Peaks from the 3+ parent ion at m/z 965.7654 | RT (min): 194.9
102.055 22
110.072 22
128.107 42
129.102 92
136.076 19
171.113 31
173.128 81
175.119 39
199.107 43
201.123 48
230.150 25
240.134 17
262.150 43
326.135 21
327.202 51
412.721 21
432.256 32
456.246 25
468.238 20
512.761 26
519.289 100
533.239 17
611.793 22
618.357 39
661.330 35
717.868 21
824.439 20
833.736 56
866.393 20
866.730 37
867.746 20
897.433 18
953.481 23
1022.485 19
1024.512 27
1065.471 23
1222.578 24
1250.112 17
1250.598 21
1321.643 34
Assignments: y1 +R at 175.119, y2 +S at 262.150, y4 +GI at 432.256, y5 +S at 519.289, y6 +V at 618.357, b2 +VT at 201.123, y8-H3PO4 at 824.439, y8-H3PO4 2+ at 412.721, y9-H3PO4 at 953.481, y10-H3PO4 at 1024.512, y10-H3PO4 2+ at 512.761, a2 at 173.128, internal GI at 171.113, internal TP at 199.107, internal TK at 230.150, internal PTK at 327.202, internal PTKE at 456.246, immonium E at 102.055, immonium H at 110.072, immonium Y at 136.076
Best match: VTPTKESYTEEIVS(+79.97)EAES(+79.97)HVSGISR (about even); else VTPTKESY(+79.97)TEEIVSEAES(+79.97)HVSGISR (less likely); else VTPTKES(+79.97)YTEEIVSEAES(+79.97)HVSGISR (less likely); else VTPT(+79.97)KESYTEEIVSEAES(+79.97)HVSGISR (less likely)
From protein: Deoxynucleotidyltransferase terminal-interacting protein 2 (DNTTIP2, Q5QJE6)
Location: 128-152
Measured neutral mass: 2894.274 Da

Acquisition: Source organism: Homo sapiens. Experimental condition: health: multiple myeloma; strain: AMO-1; extract: phosphopeptide enrichment (Fe3+-IMAC). Peptides were produced with trypsin as the protease. How were the spectra acquired? On Q Exactive Plus, using HCD.